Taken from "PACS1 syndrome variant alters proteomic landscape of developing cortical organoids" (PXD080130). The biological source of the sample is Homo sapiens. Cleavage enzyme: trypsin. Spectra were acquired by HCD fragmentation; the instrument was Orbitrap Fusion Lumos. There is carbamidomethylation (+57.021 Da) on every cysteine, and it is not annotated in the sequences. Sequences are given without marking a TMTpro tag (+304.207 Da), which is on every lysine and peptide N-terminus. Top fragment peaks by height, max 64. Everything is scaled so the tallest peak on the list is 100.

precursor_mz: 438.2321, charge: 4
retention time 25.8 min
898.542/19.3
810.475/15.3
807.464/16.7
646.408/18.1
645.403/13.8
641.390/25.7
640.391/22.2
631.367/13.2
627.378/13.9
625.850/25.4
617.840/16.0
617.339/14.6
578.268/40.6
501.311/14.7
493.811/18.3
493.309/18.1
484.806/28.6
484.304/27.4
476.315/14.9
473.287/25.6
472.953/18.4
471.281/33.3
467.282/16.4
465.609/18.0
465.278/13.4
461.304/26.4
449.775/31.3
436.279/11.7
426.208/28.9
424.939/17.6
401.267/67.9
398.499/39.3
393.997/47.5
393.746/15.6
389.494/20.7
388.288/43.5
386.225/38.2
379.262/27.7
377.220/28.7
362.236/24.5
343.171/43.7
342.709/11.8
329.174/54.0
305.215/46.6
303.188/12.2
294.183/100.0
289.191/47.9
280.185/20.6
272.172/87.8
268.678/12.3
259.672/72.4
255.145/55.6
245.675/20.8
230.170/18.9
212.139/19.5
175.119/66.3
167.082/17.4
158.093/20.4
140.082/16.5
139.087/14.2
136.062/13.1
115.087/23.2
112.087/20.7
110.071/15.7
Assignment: GRS(ph)PS(ph)PKPR, probability 0.99
PTMs: phosphorylation on S3 and phosphorylation on S5 | Elemental formula: C57[13C]14H124N18[15N]4O24P2 | Mass error: +0.4 ppm | Intensity explained: 40% | Bonds covered: 6 of 8 | Organism: Homo sapiens | Order taken from the database: P4-S5, P6-K7
Fragment assignments:
ion	m/z
b3-H3PO4++	294.183
y2+	272.172
b2++	259.672
y4++	401.267
y1+	175.119
y2-NH3+	255.145
intact tag	305.215
b3++	343.171
b5-H3PO4++	426.208
y6-H3PO4++ iso1	484.806
y6-H3PO4++	484.304
b1+	362.236
Imm-R-NH3	112.087
y1-NH3+	158.093
b2-NH3+	501.311
b4-H3PO4++	342.709